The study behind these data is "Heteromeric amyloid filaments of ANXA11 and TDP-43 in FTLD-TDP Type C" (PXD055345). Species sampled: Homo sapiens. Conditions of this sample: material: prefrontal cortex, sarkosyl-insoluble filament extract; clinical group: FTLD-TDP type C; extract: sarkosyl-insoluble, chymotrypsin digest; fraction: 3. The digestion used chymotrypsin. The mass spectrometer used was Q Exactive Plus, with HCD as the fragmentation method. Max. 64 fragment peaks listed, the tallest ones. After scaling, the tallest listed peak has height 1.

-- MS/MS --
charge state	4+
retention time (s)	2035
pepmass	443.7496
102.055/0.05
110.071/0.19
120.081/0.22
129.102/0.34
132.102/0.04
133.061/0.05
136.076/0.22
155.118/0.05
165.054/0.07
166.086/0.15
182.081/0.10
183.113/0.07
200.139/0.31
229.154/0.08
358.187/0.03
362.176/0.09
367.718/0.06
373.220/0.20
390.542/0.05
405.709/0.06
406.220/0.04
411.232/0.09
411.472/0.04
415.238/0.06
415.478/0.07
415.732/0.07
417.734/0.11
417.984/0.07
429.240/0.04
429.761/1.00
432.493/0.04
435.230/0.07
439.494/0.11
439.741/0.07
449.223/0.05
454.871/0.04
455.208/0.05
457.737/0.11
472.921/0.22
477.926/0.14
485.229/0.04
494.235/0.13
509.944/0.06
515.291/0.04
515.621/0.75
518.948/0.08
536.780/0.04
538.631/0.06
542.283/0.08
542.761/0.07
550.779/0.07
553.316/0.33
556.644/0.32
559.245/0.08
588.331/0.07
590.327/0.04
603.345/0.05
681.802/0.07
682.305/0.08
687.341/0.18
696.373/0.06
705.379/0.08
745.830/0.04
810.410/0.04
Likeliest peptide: NLKTREGN(+0.98)VRVSREL
Certainty: 55%
Other possibilities: N(+0.98)LKTREGNVRVSREL (prob. 35%)
The peaks do not settle the modification site.
Observed mass: 1770.969 Da
Peak annotations, assuming the first: {"immonium E": 102.055, "y1": 132.102, "a2": 200.139, "y14^4": 415.238, "y7^2": 429.761, "precursor-17^4": 439.494, "precursor-17^4 iso1": 439.741, "b8-17^2": 449.223, "b8^2": 457.737, "y12^3": 472.921, "int. KTRE": 515.291, "y13^3": 515.621, "y14^3": 553.316, "y5": 603.345}